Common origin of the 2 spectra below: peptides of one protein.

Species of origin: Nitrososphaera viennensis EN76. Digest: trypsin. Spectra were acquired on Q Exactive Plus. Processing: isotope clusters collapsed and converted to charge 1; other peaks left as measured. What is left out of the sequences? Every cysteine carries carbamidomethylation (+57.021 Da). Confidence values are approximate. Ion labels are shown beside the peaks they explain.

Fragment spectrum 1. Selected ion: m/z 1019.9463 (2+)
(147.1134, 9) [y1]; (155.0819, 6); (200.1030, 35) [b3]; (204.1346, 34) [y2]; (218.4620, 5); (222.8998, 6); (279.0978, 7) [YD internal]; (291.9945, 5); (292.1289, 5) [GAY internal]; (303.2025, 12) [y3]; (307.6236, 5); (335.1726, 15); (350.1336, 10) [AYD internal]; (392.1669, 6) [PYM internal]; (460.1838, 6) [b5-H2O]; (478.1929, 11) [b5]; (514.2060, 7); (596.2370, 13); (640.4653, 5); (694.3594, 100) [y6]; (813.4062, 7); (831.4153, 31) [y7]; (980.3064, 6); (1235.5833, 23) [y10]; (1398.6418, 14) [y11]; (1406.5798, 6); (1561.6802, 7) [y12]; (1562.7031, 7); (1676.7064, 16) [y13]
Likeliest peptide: AGAYDYYCMLHPYMVGK, firm

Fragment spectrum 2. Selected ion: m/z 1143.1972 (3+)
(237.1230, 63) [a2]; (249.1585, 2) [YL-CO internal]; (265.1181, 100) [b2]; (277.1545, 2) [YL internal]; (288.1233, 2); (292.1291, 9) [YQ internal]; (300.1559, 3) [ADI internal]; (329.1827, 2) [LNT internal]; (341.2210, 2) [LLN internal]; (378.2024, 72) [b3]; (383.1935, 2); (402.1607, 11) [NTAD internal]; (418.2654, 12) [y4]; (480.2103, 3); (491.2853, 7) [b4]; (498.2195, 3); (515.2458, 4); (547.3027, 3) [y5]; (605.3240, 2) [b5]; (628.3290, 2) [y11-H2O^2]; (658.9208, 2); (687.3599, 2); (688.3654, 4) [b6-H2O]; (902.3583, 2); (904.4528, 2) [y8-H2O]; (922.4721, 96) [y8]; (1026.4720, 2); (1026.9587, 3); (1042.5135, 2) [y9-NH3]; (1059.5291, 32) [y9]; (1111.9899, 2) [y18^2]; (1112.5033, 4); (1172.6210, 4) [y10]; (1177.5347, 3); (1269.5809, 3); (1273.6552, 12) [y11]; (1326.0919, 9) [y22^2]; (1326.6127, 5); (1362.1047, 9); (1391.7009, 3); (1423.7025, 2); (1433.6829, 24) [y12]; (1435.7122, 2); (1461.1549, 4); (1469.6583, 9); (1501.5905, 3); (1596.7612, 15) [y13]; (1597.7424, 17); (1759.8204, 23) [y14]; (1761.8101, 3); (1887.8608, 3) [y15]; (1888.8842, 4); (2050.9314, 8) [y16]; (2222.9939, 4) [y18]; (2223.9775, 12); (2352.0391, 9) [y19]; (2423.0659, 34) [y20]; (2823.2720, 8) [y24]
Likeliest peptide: TYLLNTADIAEGDYQYYCTLHPFMEGTLK, firm

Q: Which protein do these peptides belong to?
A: Putative blue (Type 1) copper domain protein (NVIE_003430, A0A060HCS4).

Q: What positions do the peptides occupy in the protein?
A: TYLLNTADIAEGDYQYYCTLHPFMEGTLK (235-263), AGAYDYYCMLHPYMVGK (409-425).

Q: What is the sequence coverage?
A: Of 429 residues, they cover 46 (11%).